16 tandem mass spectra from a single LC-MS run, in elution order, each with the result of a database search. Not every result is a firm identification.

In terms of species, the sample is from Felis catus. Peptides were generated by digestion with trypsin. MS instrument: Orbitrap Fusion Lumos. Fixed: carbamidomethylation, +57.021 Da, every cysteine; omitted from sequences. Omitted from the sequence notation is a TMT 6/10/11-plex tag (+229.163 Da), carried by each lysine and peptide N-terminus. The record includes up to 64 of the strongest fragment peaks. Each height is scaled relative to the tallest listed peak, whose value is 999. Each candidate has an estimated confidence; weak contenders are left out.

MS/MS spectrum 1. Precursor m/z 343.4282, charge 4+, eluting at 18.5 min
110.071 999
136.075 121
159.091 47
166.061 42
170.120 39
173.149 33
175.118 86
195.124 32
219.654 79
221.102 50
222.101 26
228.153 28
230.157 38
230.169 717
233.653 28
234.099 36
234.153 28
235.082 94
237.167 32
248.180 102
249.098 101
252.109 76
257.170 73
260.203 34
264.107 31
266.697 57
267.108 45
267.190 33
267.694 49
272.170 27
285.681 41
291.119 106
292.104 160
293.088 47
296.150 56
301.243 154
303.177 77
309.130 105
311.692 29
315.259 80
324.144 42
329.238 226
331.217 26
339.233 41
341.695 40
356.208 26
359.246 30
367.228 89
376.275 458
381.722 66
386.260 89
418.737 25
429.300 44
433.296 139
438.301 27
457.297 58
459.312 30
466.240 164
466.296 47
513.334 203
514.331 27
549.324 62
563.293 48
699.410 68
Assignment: unidentified

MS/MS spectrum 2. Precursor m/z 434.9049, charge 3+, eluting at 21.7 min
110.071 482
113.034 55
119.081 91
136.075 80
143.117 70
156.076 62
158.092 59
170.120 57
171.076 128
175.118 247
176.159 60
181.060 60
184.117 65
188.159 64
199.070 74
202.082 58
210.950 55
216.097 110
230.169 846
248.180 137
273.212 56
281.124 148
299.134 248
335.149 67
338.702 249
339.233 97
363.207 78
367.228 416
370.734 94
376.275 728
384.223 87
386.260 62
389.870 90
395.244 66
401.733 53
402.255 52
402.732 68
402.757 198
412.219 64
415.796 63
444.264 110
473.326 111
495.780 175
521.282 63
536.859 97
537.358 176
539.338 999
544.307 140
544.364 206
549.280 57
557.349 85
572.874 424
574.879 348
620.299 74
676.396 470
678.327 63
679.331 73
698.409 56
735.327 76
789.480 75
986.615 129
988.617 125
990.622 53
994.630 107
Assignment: unassigned

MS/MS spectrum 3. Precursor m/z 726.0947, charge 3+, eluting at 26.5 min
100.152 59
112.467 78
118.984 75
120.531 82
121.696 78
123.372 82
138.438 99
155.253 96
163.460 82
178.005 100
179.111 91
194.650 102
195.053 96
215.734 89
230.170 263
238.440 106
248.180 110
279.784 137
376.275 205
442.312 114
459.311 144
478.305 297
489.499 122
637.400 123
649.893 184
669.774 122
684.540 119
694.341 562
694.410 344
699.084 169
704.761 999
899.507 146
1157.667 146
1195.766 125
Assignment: none found

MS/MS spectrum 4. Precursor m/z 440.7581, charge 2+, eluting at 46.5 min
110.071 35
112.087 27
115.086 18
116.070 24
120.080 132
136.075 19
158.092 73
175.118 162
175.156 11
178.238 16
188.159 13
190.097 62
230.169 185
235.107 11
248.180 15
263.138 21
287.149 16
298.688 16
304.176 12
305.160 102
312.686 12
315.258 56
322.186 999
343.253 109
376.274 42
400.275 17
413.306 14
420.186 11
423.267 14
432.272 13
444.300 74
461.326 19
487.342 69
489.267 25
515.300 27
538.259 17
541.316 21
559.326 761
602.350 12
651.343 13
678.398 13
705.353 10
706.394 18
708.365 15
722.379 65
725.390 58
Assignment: unassigned

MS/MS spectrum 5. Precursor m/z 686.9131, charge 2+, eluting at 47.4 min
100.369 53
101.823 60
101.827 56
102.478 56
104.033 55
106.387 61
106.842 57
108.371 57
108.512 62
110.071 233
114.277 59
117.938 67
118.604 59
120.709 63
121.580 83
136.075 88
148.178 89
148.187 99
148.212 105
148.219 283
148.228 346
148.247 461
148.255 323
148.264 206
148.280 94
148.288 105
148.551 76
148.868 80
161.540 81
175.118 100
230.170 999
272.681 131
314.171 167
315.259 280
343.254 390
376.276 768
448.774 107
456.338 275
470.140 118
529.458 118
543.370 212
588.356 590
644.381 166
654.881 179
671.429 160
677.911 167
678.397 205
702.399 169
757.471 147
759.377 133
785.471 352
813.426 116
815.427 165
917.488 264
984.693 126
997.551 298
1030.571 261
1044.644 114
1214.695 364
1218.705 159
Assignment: unassigned

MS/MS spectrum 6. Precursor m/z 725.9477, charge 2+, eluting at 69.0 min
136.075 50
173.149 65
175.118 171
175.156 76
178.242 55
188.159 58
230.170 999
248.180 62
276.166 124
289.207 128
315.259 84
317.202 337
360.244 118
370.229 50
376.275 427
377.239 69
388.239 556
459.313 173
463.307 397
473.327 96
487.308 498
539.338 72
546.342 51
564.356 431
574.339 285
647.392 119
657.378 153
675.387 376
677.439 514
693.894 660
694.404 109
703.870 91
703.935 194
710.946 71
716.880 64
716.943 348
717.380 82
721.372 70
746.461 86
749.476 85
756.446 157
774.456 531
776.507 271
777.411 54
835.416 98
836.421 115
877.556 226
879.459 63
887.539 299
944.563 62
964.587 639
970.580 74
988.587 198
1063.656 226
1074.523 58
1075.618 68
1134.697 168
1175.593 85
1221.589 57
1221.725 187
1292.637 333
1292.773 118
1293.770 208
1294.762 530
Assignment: TRRMLTSK [55%]
What each peak is:
136.075 50 ?
173.149 65 ?
175.118 171 ?
175.156 76 ?
178.242 55 ?
188.159 58 ?
230.170 999 cleaved tag
248.180 62 ?
276.166 124 ?
289.207 128 ?
315.259 84 ?
317.202 337 ?
360.244 118 ?
370.229 50 ?
376.275 427 y1
377.239 69 ?
388.239 556 ?
459.313 173 ?
463.307 397 y2
473.327 96 ?
487.308 498 ?
539.338 72 ?
546.342 51 y3-H2O
564.356 431 y3
574.339 285 ?
647.392 119 ?
657.378 153 ?
675.387 376 ?
677.439 514 y4
693.894 660 ?
694.404 109 ?
703.870 91 ?
703.935 194 ?
710.946 71 ?
716.880 64 ?
716.943 348 parent-H2O++
717.380 82 ?
721.372 70 ?
746.461 86 a4
749.476 85 ?
756.446 157 b4-H2O
774.456 531 b4
776.507 271 ?
777.411 54 ?
835.416 98 ?
836.421 115 ?
877.556 226 ?
879.459 63 ?
887.539 299 b5
944.563 62 ?
964.587 639 y6
970.580 74 b6-H2O
988.587 198 b6
1063.656 226 ?
1074.523 58 ?
1075.618 68 b7
1134.697 168 ?
1175.593 85 ?
1221.589 57 ?
1221.725 187 ?
1292.637 333 ?
1292.773 118 ?
1293.770 208 ?
1294.762 530 ?

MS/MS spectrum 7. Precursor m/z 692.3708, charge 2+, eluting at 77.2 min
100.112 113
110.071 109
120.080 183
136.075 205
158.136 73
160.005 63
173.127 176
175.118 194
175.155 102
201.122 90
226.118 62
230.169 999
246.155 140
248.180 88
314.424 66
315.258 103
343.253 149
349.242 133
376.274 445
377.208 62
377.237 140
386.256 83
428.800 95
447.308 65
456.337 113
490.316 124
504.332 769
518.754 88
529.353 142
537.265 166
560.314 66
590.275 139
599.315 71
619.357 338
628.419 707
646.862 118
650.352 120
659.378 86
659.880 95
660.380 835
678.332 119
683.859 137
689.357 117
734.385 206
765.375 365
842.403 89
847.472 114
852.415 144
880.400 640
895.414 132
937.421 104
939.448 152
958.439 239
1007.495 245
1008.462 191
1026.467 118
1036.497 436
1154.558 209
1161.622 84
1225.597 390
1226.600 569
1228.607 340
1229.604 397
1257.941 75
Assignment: no confident match

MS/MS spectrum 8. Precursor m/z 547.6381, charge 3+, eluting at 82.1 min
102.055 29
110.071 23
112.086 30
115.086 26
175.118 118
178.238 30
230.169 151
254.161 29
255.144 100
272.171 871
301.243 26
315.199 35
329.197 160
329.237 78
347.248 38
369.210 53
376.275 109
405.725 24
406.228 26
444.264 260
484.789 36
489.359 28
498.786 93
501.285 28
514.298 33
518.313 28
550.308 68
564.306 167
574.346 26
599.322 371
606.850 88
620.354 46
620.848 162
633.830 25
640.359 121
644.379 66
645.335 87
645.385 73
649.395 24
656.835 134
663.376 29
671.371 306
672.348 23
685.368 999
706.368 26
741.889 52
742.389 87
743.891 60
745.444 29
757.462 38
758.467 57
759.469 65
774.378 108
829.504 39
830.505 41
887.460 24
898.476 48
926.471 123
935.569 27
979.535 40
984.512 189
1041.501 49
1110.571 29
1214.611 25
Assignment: no reliable match

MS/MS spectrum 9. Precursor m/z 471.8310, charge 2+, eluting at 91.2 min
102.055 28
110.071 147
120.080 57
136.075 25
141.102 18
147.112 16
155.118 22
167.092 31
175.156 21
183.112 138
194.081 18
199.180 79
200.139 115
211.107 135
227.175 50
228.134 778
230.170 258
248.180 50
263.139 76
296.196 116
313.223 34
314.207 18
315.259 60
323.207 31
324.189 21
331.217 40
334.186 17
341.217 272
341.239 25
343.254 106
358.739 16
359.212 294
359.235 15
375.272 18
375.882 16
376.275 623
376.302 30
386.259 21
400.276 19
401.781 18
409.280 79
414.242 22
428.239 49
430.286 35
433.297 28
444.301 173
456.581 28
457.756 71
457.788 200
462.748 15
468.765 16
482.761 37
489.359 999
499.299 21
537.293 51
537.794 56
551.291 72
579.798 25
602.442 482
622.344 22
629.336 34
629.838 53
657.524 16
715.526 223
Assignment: no reliable match

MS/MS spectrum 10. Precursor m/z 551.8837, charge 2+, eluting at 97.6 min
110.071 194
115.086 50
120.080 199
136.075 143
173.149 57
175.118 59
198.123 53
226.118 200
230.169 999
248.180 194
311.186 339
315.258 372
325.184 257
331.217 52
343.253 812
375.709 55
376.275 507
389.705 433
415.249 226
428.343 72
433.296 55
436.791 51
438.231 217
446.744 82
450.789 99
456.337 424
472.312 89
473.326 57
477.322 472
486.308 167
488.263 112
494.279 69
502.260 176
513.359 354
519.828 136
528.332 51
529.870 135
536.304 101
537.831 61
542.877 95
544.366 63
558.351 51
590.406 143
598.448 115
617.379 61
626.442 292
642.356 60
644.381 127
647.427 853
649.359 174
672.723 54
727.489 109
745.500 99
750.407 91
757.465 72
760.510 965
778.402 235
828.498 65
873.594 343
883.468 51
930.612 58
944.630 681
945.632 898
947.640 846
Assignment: not identified

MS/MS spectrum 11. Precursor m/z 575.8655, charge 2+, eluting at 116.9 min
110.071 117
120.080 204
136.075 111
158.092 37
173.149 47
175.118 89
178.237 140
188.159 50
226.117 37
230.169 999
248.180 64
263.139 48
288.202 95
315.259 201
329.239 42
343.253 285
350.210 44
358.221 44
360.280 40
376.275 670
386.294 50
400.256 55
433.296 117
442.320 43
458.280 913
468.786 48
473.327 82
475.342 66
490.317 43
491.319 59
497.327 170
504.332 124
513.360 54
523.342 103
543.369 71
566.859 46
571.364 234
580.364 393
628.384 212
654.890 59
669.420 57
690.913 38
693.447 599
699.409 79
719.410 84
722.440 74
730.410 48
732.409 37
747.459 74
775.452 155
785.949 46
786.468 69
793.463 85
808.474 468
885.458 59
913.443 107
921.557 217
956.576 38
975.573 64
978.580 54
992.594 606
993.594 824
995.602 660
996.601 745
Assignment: unknown

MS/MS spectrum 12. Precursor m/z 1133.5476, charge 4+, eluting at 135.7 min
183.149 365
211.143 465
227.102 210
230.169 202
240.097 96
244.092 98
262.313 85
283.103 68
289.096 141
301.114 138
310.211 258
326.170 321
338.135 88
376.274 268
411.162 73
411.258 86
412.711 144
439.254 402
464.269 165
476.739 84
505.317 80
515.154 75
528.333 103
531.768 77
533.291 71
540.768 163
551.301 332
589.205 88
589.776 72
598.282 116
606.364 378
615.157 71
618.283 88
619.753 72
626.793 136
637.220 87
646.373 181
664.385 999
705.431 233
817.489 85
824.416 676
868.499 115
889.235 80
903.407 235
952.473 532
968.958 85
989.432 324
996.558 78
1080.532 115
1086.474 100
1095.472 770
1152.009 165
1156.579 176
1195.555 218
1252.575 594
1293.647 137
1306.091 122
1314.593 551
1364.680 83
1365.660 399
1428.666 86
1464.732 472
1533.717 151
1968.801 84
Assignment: unknown

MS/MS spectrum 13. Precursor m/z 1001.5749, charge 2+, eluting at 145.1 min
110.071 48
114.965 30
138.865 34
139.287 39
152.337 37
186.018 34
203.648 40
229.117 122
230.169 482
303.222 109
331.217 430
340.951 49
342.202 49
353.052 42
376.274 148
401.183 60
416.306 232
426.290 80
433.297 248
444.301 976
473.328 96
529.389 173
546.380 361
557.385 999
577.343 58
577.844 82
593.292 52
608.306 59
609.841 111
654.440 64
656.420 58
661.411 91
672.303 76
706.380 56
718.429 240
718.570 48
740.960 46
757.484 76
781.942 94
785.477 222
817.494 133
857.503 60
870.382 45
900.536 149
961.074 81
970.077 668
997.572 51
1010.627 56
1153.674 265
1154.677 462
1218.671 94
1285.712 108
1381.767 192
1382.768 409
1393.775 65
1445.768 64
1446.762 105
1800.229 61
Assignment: TLLPMPGVM[Oxidation]VGDIGK [98%]
What each peak is:
110.071 48 ?
114.965 30 ?
138.865 34 ?
139.287 39 ?
152.337 37 ?
186.018 34 ?
203.648 40 ?
229.117 122 internal DI
230.169 482 cleaved tag
303.222 109 a1
331.217 430 b1
340.951 49 ?
342.202 49 ?
353.052 42 ?
376.274 148 y1
401.183 60 internal PGVM[Oxidation]
416.306 232 a2
426.290 80 b2-H2O
433.297 248 y2
444.301 976 b2
473.328 96 ?
529.389 173 a3
546.380 361 y3
557.385 999 b3
577.343 58 ?
577.844 82 ?
593.292 52 ?
608.306 59 ?
609.841 111 ?
654.440 64 b4
656.420 58 ?
661.411 91 y4
672.303 76 ?
706.380 56 ?
718.429 240 y5
718.570 48 ?
740.960 46 ?
757.484 76 a5
781.942 94 ?
785.477 222 b5
817.494 133 y6
857.503 60 ?
870.382 45 ?
900.536 149 y7-CH4SO
961.074 81 ?
970.077 668 ?
997.572 51 ?
1010.627 56 ?
1153.674 265 y10-CH4SO
1154.677 462 ?
1218.671 94 ?
1285.712 108 ?
1381.767 192 y12-CH4SO
1382.768 409 ?
1393.775 65 ?
1445.768 64 y12
1446.762 105 y12 iso1
1800.229 61 ?

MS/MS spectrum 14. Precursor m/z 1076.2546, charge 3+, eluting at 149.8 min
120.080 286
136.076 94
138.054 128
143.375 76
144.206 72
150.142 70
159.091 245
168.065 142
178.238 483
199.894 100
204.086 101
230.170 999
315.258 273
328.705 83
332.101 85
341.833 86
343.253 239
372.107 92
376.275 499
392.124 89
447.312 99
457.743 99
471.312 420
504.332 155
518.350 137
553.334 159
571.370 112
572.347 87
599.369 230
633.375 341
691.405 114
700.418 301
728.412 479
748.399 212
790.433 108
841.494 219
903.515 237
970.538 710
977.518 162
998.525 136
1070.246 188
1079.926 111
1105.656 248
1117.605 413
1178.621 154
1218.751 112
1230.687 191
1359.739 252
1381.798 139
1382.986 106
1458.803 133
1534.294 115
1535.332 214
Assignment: unidentified

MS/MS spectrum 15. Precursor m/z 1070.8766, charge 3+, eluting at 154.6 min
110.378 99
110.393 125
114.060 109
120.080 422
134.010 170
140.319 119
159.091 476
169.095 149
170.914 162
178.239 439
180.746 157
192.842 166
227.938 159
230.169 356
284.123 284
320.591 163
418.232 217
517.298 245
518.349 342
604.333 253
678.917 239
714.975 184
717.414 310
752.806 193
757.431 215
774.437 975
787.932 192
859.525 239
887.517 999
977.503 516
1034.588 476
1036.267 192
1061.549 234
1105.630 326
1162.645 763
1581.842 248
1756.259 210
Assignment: none found

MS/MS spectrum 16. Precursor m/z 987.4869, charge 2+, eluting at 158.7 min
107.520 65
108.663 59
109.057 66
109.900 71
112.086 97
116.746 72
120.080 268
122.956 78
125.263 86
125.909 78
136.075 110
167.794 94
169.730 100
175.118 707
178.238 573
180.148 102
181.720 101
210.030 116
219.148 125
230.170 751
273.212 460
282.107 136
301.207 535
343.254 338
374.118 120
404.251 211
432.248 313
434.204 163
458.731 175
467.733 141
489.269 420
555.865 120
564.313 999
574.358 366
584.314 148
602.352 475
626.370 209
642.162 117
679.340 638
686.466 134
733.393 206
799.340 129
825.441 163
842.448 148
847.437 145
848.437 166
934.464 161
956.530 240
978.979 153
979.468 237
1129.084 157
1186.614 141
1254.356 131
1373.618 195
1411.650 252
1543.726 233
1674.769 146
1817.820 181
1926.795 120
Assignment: no peptide assigned